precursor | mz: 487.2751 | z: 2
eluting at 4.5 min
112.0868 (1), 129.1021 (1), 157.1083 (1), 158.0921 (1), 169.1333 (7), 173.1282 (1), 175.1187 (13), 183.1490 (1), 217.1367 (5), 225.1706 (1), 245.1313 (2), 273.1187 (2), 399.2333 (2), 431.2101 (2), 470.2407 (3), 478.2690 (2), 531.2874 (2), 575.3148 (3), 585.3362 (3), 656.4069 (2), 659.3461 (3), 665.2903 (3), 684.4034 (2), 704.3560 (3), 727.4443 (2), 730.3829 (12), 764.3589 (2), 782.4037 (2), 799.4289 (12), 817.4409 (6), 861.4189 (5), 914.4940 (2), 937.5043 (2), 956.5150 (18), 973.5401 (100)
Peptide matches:
1. RLEVSVDR (confidence 99%)
Formula: C40H72N14O14
Theoretical neutral mass: 972.5352 Da
Mass error: +0.4 ppm
Bond coverage: 6 of 7
Residues the ladder does not order: V4-S5
Ions assigned:
973.5401	precursor
175.1187	y1
799.4289	b7
817.4409	y7
585.3362	b5
704.3560	y6
575.3148	y5
782.4037	b7-NH3
684.4034	b6
273.1187	y2-NH3
656.4069	a6
478.2690	precursor-H2O++
399.2333	b3
158.0921	y1-NH3
112.0868	imm R-NH3
157.1083	y1-H2O

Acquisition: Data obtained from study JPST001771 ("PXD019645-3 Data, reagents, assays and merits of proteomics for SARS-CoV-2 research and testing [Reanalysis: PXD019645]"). Experimental condition: material: cells. Protein digestion was performed with trypsin. Spectra from Orbitrap Fusion Lumos.